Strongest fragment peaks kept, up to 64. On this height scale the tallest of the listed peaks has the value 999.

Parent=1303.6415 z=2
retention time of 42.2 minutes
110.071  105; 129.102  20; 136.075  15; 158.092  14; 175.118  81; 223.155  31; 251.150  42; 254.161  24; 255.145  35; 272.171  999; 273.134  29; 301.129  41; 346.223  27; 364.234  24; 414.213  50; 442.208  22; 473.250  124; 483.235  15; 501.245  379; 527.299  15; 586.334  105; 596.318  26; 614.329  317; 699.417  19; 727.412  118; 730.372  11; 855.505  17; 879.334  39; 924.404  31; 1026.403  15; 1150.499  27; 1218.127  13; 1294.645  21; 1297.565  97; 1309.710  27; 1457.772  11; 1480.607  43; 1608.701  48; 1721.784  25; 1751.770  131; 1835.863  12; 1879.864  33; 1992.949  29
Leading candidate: SLYHIIKPEIDFPEGTSEYDPR [90%]
Mods: none
Molecular formula: C119H176N28O38
Calculated monoisotopic mass: 2605.2700 Da
Precursor mass error: -0.6 ppm
Explained intensity: 91%
Bonds covered: 9 of 21
Peak assignments:
110.071  imm H
136.075  imm Y
158.092  y1-NH3
175.118  y1
223.155  internal-HI-CO
251.150  internal-HI
254.161  y2-H2O
255.145  y2-NH3
272.171  y2
273.134  internal-YH-CO
301.129  internal-YH
364.234  internal-HII
414.213  internal-LYH
473.250  a4
483.235  b4-H2O
501.245  b4
527.299  internal-LYHI
586.334  a5
596.318  b5-H2O
614.329  b5
699.417  a6
727.412  b6
855.505  b7
924.404  y8
1150.499  y10
1294.645  p-H2O 2+
1297.565  y11
1309.710  b11
1751.770  y15
1879.864  y16
1992.949  y17

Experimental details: The sample comes from Prevotella intermedia ATCC 25611 = DSM 20706. Sample conditions: strain: ATCC 25611; medium: brain-heart infusion and tryptic soy broth with hemin, vitamin K and cysteine; time: 24 h growth. Proteins were proteolysed with trypsin. Which instrument? Orbitrap Fusion Lumos.